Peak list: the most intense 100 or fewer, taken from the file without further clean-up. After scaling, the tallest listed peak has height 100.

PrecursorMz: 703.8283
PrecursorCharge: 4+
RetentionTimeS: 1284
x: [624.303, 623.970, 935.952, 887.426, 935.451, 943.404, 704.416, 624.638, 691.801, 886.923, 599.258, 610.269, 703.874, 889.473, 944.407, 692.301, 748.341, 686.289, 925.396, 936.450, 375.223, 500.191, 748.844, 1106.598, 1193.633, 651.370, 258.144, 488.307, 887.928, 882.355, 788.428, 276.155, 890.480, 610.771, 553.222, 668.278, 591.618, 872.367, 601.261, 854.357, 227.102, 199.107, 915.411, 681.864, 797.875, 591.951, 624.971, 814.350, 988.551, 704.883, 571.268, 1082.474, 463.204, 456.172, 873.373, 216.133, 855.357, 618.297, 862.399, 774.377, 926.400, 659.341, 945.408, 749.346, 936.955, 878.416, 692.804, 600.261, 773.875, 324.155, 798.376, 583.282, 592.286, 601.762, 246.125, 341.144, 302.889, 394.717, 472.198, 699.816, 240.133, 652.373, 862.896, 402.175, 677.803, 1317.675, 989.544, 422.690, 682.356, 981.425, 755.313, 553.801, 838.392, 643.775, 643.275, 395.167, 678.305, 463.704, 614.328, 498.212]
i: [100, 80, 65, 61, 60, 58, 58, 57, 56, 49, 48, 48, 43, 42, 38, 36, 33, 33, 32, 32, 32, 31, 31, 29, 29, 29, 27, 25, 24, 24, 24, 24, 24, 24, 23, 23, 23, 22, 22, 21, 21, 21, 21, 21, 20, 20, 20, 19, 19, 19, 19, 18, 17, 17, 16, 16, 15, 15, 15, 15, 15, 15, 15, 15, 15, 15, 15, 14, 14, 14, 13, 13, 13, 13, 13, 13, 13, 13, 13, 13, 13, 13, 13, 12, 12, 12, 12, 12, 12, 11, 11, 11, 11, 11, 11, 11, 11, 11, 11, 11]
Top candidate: TSC[Propionamide]HVSWAPPENDGGSQVTHYIVEK
Estimated confidence: moderate
Next best: none found
Ions assigned: internal PE-CO = 199.107, internal PE = 227.102, y2-H2O = 258.144, y2 = 276.155, internal PPE = 324.155, internal PEN = 341.144, y3 = 375.223, y6++ = 394.717, internal THY = 402.175, internal PEND = 456.172, b8-H2O++ = 463.204, b8-H2O++ 13C = 463.704, a4 = 472.198, y4 = 488.307, internal SC[Propionamide]HV = 498.212, b4 = 500.191, internal PPEND = 553.222, a5 = 571.268, y16+++ = 591.618, y16+++ 13C = 591.951, y16+++ 13C2 = 592.286, b5 = 599.258, b5 13C = 600.261, y17+++ = 623.970, y17+++ 13C = 624.303, y17+++ 13C2 = 624.638, y17+++ 13C3 = 624.971, y5 = 651.370, y5 13C = 652.373, y12++ = 659.341, b6-H2O = 668.278, b6 = 686.289, y14++ = 773.875, y14++ 13C = 774.377, y6 = 788.428, y15++ = 838.392, b7-H2O = 854.357, b7-H2O 13C = 855.357, b7 = 872.367, b7 13C = 873.373, y16-NH3++ = 878.416, y16++ = 886.923, y16++ 13C = 887.426, y16++ 13C2 = 887.928, y7 = 889.473, y7 13C = 890.480, a8 = 915.411, b8-H2O = 925.396, b8-H2O 13C = 926.400, y17++ = 935.451, y17++ 13C = 935.952, y17++ 13C2 = 936.450, y17++ 13C3 = 936.955, b8 = 943.404, b8 13C = 944.407, b8 13C2 = 945.408, y8 = 988.551, y12 = 1317.675

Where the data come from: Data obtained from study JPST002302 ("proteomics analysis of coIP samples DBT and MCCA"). The sample derives from Mus musculus. Sample details: genotype: wild type; treatment: anti-MCCA antibody pull-down. enzyme=trypsin. Measured on Q Exactive (HCD).